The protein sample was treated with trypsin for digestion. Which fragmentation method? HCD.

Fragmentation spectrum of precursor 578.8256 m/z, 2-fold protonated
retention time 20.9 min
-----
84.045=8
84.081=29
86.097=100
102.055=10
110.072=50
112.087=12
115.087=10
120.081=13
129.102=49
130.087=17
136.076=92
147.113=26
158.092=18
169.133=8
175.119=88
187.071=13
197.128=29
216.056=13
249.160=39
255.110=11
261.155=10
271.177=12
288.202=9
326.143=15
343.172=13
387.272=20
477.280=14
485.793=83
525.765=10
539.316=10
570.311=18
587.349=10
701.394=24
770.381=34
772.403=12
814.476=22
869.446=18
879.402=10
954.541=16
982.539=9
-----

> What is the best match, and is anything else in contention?
ADRLNAEVLR (confident, 99%)

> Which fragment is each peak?
imm. E-H2O = 84.045 | imm. L/I = 86.097 | imm. E = 102.055 | imm. R-NH3 = 112.087 | y1-NH3+ = 158.092 | y1+ = 175.119 | b2+ = 187.071 | y2-NH3+ = 271.177 | y2+ = 288.202 | b3-NH3+ = 326.143 | b3+ = 343.172 | y3+ = 387.272 | y8-NH3++ = 477.280 | y8++ = 485.793 | p-NH3++ = 570.311 | y5+ = 587.349 | y6+ = 701.394 | b7+ = 770.381 | y7+ = 814.476 | b8+ = 869.446 | a9+ = 954.541 | b9+ = 982.539

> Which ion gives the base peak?
m/z 86.097: imm. L/I, the immonium ion of leucine or isoleucine.

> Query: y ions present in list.
y1, y2, y3, y5, y6, y7 and y8.

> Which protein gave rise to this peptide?
Paramyosin (EmuJ_000763300, A0A068YCY6), residues 668 to 677.

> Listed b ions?
b2, b3, b7, b8 and b9.